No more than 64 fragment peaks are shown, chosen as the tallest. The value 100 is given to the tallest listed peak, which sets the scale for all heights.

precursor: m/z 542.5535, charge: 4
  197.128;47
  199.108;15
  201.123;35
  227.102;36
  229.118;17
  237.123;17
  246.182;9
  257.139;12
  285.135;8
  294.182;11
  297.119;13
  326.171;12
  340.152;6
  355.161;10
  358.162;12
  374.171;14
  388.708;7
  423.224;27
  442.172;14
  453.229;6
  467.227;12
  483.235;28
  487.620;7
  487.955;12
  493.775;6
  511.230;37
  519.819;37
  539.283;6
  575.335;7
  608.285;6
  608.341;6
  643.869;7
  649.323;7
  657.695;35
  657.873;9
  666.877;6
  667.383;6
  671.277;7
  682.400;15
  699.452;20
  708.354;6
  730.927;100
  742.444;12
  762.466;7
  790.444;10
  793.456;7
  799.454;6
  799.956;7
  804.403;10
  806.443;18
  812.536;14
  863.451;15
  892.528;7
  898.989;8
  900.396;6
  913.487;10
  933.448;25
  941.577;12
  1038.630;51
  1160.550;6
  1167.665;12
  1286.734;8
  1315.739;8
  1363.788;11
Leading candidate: PVPEFHPPVEPEITRPVVK
Certainty: secure, 99%
Elemental formula: C102H159N25O27
Calculated monoisotopic mass: 2166.1837 Da
Precursor mass error: +0.5 ppm
Matched intensity: 69%
Bond coverage: 13 of 18
From protein: Peptidase, M16 family (CT1548, Q8KC77)
Protein positions: 283-301
Protein's organism: Chlorobaculum tepidum
Neutral mass: 2166.185 Da
Fragment annotation:
m/z 246.182: y2
m/z 699.452: y6
m/z 812.536: y7
m/z 941.577: y8
m/z 1038.630: y9
m/z 519.819: y9^2+
m/z 1167.665: y10
m/z 1363.788: y12
m/z 682.400: y12^2+
m/z 730.927: y13^2+
m/z 487.620: y13^3+
m/z 799.454: y14^2+
m/z 657.695: y17^3+
m/z 197.128: b2
m/z 294.182: b3
m/z 423.224: b4
m/z 804.403: b7
m/z 863.451: b15^2+
m/z 575.335: y10-H2O^2+
m/z 790.444: y14-H2O^2+
m/z 199.108: int. PE-CO
m/z 201.123: int. VE-CO
m/z 227.102: int. PE
m/z 229.118: int. VE
m/z 257.139: int. FH-CO
m/z 285.135: int. FH
m/z 326.171: int. VPE
m/z 374.171: int. PEF
m/z 511.230: int. PEFH
m/z 608.285: int. PEFHP
m/z 649.323: int. PPVEPE
m/z 487.955: y13^3+ isotope
m/z 799.956: y14^2+ isotope

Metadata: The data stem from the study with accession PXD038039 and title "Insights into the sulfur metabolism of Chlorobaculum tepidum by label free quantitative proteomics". Taxonomy: Chlorobaculum tepidum TLS. Sample conditions: material: whole cell lysate; time: 40 hours post incubation. Protease used: trypsin. Method used for fragmentation: HCD.